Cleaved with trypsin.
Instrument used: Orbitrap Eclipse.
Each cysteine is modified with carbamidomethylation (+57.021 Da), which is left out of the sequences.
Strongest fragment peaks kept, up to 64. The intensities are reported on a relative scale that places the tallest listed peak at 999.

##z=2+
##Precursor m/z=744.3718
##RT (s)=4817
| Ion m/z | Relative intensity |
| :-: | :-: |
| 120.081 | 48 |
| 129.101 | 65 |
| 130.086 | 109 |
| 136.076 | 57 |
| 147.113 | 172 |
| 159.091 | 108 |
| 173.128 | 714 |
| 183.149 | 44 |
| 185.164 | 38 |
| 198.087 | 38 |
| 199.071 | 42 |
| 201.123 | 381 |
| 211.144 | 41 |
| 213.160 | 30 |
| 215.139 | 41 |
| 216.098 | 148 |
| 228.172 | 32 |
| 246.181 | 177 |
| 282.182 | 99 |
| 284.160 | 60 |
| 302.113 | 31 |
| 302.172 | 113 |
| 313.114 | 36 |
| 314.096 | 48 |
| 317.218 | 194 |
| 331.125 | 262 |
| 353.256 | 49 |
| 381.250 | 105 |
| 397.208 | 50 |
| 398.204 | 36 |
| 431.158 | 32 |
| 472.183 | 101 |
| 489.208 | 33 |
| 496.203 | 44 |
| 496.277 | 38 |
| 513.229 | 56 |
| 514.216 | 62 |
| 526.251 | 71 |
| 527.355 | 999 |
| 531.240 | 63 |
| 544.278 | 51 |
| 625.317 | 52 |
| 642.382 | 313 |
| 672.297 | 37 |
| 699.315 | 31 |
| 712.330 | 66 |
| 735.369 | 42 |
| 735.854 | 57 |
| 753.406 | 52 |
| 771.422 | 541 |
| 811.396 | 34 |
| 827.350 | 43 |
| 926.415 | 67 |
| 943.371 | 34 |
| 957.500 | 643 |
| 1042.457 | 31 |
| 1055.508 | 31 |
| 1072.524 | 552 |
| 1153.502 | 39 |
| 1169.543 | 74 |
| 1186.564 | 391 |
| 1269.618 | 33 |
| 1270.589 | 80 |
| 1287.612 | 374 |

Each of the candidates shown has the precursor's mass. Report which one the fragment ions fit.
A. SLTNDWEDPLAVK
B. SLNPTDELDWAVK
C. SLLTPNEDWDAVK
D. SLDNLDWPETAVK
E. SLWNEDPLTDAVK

Option: A; peptide: SLTNDWEDPLAVK.

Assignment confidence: 0.99
Explained peaks: {"147.113": "y(1)", "246.181": "y(2)", "317.218": "y(3)", "527.355": "y(5)", "642.382": "y(6)", "771.422": "y(7)", "957.500": "y(8)", "1072.524": "y(9)", "1186.564": "y(10)", "1287.612": "y(11)", "201.123": "b(2)", "302.172": "b(3)", "531.240": "b(5)", "129.101": "y(1)-H2O", "130.086": "y(1)-NH3", "228.172": "y(2)-H2O", "753.406": "y(7)-H2O", "1055.508": "y(9)-NH3", "1169.543": "y(10)-NH3", "1269.618": "y(11)-H2O", "1270.589": "y(11)-NH3", "284.160": "b(3)-H2O", "398.204": "b(4)-H2O", "513.229": "b(5)-H2O", "514.216": "b(5)-NH3", "699.315": "b(6)-H2O", "943.371": "b(8)-H2O", "173.128": "a(2)", "735.369": "p-H2O(2+)", "735.854": "p-NH3(2+)", "183.149": "int PL-CO", "198.087": "int TN-H2O", "211.144": "int PL", "215.139": "int LT", "216.098": "int TN", "282.182": "int PLA", "302.113": "int DW", "313.114": "int TND-H2O", "331.125": "int TND", "381.250": "int PLAV", "397.208": "int DPLA", "431.158": "int DWE", "159.091": "imm W"}